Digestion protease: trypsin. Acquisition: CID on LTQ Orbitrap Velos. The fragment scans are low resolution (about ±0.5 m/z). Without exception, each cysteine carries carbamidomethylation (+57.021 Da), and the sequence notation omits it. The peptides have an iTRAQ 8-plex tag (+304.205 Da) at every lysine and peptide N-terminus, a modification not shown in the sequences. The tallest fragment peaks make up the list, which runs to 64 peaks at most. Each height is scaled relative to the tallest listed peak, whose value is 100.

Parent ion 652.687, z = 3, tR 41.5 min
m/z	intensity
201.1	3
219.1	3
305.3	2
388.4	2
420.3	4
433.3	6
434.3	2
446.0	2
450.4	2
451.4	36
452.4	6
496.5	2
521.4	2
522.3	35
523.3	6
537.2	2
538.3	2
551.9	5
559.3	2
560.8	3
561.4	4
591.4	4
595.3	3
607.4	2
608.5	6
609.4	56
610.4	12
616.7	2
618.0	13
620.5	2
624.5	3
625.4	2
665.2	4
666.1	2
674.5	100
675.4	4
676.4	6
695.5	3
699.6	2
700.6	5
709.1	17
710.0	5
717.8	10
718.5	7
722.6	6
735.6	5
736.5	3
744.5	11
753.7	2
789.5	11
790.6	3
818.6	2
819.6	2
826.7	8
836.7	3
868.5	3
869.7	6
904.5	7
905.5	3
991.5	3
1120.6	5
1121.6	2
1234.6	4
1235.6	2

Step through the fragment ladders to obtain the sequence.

A precursor at m/z 652.687 with charge 3+ means a neutral mass of 1955.039 Da.

For the y series, read from the C-terminus and start from water plus a proton (19.018):
y1 451.4: +432.4 = K(+304.21)
y2 522.3: +70.9 = A
y3 609.4: +87.1 = S
y4 722.6: +113.2 = L/I
y5 836.7: +114.1 = N
Last y -> MH+ (whole peptide): 1119.3 = an unread stretch

The b series is read from the N-terminus and starts from a proton (1.007):
b2 561.4: +560.4 = perhaps Q + Q, after taking off the terminal +304.21
b3 676.4: +115.0 = D
b4 789.5: +113.1 = L/I
b5 904.5: +115.0 = D
b6 991.5: +87.0 = S
b7 1120.6: +129.1 = E
b8 1234.6: +114.0 = N

Combined: [gap 560.4]DLDSENLSAK. These steps give only the mass of each gap. Read L as L or I.

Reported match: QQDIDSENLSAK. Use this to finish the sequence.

560.4 = (itraq8)-QQ (calculated 560.323)
The whole peptide comes to 1955.042 Da, against 1955.039 measured.

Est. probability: 0.99
Fragment matches:
| m/z | ion |
|---|---|
| 451.4 | y_1 |
| 522.3 | y_2 |
| 609.4 | y_3 |
| 305.3 | y_3++ |
| 722.6 | y_4 |
| 836.7 | y_5 |
| 561.4 | b_2 |
| 676.4 | b_3 |
| 789.5 | b_4 |
| 904.5 | b_5 |
| 991.5 | b_6 |
| 1120.6 | b_7 |
| 560.8 | b_7++ |
| 1234.6 | b_8 |
| 618.0 | b_8++ |
| 674.5 | b_9++ |
| 717.8 | b_10++ |
| 591.4 | y_3-H2O |
| 819.6 | y_5-NH3 |
| 551.9 | b_7-H2O++ |
| 709.1 | b_10-H2O++ |
| 744.5 | b_11-H2O++ |
| 452.4 | y_1 isotope |
| 523.3 | y_2 isotope |
| 610.4 | y_3 isotope |
| 790.6 | b_4 isotope |
| 905.5 | b_5 isotope |
| 1121.6 | b_7 isotope |
| 1235.6 | b_8 isotope |